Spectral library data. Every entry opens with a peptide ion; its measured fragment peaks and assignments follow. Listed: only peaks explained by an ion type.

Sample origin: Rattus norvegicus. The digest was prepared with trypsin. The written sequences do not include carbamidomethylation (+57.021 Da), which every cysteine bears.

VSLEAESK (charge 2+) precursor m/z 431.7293
	[102.055,25] <imm. E>
	[129.102,100] <y(1)-H2O>
	[130.086,39] <y(1)-NH3>
	[147.112,57] <y(1)>
	[159.112,72] <a(2)>
	[169.097,24] <b(2)-H2O>
	[187.107,35] <b(2)>
	[216.133,20] <y(2)-H2O>
	[234.144,94] <y(2)>
	[282.180,9] <b(3)-H2O>
	[314.170,10] <internal-LEA>
	[330.164,20] <y(6)-NH3 2+>
	[345.176,19] <y(3)-H2O>
	[363.186,13] <y(3)>
	[401.201,8] <internal-SLEA>
	[434.223,49] <y(4)>
	[545.254,12] <y(5)-H2O>
	[563.265,34] <y(5)>
	[676.349,31] <y(6)>
	[763.380,45] <y(7)>
Confidence: 99%

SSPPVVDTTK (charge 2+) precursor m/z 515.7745
	[129.102,100] <y(1)-H2O>
	[130.086,46] <y(1)-NH3>
	[147.076,24] <a(2)>
	[147.112,71] <y(1)>
	[175.071,14] <b(2)>
	[248.160,10] <y(2)>
	[294.180,10] <internal-PPV>
	[349.207,20] <y(3)>
	[380.214,38] <y(7) 2+>
	[411.222,13] <internal-PVVD>
	[428.741,40] <y(8) 2+>
	[464.233,10] <y(4)>
	[508.275,15] <internal-PPVVD>
	[563.301,34] <y(5)>
	[662.367,13] <y(6)>
	[759.421,62] <y(7)>
	[856.471,14] <y(8)>
Confidence: 99%